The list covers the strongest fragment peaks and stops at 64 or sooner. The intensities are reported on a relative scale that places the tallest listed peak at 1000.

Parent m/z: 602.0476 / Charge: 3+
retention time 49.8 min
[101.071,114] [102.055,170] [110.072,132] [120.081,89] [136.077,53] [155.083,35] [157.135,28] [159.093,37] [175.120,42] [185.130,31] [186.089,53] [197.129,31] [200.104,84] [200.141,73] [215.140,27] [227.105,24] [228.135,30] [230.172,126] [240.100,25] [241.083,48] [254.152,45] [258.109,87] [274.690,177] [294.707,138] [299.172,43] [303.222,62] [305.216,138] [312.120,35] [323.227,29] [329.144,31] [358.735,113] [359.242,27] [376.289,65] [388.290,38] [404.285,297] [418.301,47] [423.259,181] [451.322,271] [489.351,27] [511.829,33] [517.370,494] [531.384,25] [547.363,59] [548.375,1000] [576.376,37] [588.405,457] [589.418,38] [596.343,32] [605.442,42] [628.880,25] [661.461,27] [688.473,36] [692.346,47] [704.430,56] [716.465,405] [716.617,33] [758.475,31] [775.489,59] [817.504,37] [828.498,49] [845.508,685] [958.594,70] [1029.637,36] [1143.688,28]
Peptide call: (tmtpro)-VIAQELANLPK(tmtpro)
Confidence in the match: very high, 99%
Formula: C70[13C]14H144N16[15N]4O22
Theoretical neutral mass: 1803.1115 Da
Explained intensity: 71%
Backbone bonds with an ion: 10 of 10
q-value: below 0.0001
Protein match: Receptor-type tyrosine-protein phosphatase N2 (Ptprn2, P80560)
Protein's organism: Mus musculus
Residues the ladder does not order: none
Peak annotations: 451.322 is y1 +K(tmtpro), 548.375 is y2 +P, 274.690 is y2^2, 661.461 is y3 +L, 404.285 is b1 +(tmtpro)-V, 517.370 is b2 +I, 588.405 is b3 +A, 716.465 is b4 +Q, 845.508 is b5 +E, 958.594 is b6 +L, 1029.637 is b7 +A, 758.475 is y4-NH3, 376.289 is a1, 688.473 is a4, 157.135 is int IA-CO, 185.130 is int IA, 186.089 is int AN, 200.104 is int AQ, 200.141 is int NL-CO, 228.135 is int NL, 240.100 is int QE-H2O, 258.109 is int QE, 299.172 is int LAN, 329.144 is int AQE, 101.071 is imm Q, 102.055 is imm E, 305.216 is cleaved tag

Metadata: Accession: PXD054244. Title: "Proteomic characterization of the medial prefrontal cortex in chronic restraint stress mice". Taxonomy: Mus musculus. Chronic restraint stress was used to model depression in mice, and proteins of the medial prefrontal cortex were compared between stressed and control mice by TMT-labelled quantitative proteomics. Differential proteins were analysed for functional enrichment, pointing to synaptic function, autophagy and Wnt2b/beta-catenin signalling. Sample details: material: medial prefrontal cortex. The digesting enzyme was trypsin. Mass spectrometer used: Orbitrap Fusion Lumos.